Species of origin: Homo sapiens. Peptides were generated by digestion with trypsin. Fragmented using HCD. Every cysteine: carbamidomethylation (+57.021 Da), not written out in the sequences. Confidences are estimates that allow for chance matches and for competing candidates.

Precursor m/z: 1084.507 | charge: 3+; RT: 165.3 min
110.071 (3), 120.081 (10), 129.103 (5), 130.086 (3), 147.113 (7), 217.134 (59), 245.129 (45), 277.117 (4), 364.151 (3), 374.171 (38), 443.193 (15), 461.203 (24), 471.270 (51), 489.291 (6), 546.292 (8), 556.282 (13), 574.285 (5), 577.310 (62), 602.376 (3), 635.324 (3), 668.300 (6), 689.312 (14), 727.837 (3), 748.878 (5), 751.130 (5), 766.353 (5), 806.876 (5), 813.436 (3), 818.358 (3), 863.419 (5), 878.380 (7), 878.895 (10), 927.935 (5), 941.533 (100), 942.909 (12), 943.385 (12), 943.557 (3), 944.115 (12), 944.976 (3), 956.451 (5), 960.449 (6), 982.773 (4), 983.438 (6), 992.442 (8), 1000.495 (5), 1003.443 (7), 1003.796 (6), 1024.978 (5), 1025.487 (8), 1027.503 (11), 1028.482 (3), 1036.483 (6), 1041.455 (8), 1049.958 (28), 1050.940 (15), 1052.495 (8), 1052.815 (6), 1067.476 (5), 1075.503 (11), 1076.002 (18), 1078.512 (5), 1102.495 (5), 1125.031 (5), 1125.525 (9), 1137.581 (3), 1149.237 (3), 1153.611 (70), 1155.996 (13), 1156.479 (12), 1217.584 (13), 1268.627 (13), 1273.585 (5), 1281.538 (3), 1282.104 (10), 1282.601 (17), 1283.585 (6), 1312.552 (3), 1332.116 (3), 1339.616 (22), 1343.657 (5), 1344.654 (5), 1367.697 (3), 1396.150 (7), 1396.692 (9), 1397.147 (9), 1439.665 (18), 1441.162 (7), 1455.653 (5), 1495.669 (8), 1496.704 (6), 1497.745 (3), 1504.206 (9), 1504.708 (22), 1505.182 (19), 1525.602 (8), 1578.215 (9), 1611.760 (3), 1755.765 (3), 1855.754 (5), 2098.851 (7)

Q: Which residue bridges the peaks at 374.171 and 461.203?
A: Delta = 87.032; match: serine (S) (residue mass 87.032).

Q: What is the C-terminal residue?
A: K (lysine).

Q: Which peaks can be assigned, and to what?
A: 147.113 y1 +K; 489.291 y3 +RW; 602.376 y4 +L; 941.533 y7 +PNQ; 471.270 y7++; 1153.611 y9 +PD; 577.310 y9++; 1268.627 y10 +D; 1367.697 y11 +V; 748.878 y12++ +E; 1611.760 y13 +D; 956.451 y15++ +NW; 1024.978 y16++ +H; 1075.503 y17++ +T; 1125.031 y18++ +V; 1217.584 y20++ +GQ; 1282.104 y21++ +E; 1339.616 y22++ +D; 1396.150 y23++ +I; 1439.665 y24++ +S; 1504.206 y25++ +E; 245.129 b2 +PF; 374.171 b3 +E; 461.203 b4 +S; 574.285 b5 +I; 689.312 b6 +D; 818.358 b7 +E; 1003.443 b9 +GQ; 1102.495 b10 +V; 727.837 b13++ +THN; 1755.765 b15 +WD; 878.380 b15++; 942.909 b16++ +E; 992.442 b17++ +V; 1049.958 b18++ +D; 1155.996 b20++ +PD; 129.103 y1-H2O; 130.086 y1-NH3; 1273.585 y21-NH3++; 1495.669 y25-NH3++; 443.193 b4-H2O; 556.282 b5-H2O; 983.438 b17-H2O++; 1041.455 b18-NH3++; 217.134 a2; 546.292 a5; 1078.512 p-H2O+++; 277.117 internal FE; 364.151 internal FES; 110.071 imm. H; 120.081 imm. F; 1025.487 y16++ 13C; 1076.002 y17++ 13C; 1125.525 y18++ 13C; 1282.601 y21++ 13C; 1504.708 y25++ 13C

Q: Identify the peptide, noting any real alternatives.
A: PFESIDEGQVTHNWDEVDPDPNQLRWK
How sure: 99%

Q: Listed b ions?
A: b2, b3, b4, b5, b6, b7, b9, b10, b13, b15, b16, b17, b18 and b20.

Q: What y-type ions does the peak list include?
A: y1, y3, y4, y7, y9, y10, y11, y12, y13, y15, y16, y17, y18, y20, y21, y22, y23, y24 and y25.

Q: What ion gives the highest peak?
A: The signal at m/z 941.533 corresponds to y7, namely the last 7 residues (PNQLRWK), charge 1+.

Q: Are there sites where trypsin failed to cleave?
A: 1 altogether: after R25.